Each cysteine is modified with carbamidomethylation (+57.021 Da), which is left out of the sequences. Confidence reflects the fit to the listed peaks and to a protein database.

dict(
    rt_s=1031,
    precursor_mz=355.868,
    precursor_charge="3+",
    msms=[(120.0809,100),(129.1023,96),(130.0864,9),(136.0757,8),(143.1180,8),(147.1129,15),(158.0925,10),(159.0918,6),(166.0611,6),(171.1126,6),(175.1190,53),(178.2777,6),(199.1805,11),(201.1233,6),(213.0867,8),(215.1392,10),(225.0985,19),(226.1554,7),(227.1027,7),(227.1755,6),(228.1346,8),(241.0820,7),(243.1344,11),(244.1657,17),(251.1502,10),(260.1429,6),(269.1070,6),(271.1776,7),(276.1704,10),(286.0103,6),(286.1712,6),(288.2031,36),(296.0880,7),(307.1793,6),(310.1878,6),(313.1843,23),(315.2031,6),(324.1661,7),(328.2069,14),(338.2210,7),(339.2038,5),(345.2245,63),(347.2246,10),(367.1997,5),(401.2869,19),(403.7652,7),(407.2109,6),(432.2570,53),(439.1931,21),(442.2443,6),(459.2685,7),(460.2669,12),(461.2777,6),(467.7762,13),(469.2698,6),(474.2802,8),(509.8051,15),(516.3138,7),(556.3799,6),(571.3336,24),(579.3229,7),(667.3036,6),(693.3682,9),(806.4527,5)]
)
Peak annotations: [(175.1190, "y1"), (288.2031, "y2"), (345.2245, "y3"), (432.2570, "y4"), (579.3229, "y5"), (693.3682, "y6"), (806.4527, "y7"), (467.7762, "y8++"), (260.1429, "b2"), (158.0925, "y1-NH3"), (271.1776, "y2-NH3"), (459.2685, "y8-NH3++"), (120.0809, "Imm-F")]
Leading candidate: MKLNFSGLR, firm
Molecular formula: C47H80N14O12S
Explained intensity: 40%
Cleavages seen: 8 of 8
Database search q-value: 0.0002
Observed mass: 1064.582 Da
Residues whose order the peaks leave open: none

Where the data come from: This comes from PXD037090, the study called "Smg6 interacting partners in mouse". This one is from Mus musculus. Sample details: material: chromatoid body from testis; genotype: Smg6 germ-cell conditional knockout (Ngn3-Cre); extract: DDX4 immunoprecipitation (chromatoid body isolation). Cleavage enzyme: trypsin. Spectra were acquired by HCD fragmentation; the instrument was LTQ Orbitrap Elite.